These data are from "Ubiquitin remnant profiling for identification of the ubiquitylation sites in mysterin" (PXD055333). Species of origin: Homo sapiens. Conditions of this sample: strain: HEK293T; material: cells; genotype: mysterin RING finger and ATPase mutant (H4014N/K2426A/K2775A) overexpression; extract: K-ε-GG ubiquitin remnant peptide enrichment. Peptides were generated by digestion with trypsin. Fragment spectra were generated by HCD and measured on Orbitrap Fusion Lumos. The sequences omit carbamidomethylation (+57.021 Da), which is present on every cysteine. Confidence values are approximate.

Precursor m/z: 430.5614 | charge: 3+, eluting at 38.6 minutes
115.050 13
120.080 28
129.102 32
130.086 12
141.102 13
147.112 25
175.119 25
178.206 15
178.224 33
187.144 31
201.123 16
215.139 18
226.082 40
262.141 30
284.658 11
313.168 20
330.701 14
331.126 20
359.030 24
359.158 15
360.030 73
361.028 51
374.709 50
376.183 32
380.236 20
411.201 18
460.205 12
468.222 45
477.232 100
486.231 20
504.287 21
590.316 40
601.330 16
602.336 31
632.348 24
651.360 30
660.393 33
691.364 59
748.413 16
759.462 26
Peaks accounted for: y1 (147.112), y2 (262.141), y3 (376.183), y4 (477.232), y5 (590.316), y6 (691.364), b3 (486.231), y1-H2O (129.102), y1-NH3 (130.086), y3-NH3 (359.158), y4-NH3 (460.205), b2-H2O (226.082), b3-H2O (468.222), internal TND (331.126)
Interpretation: ENK[GG]ITITNDK 0.99
Modifications: a diglycine remnant of ubiquitin on K3; Precursor mass error: +0.1 ppm; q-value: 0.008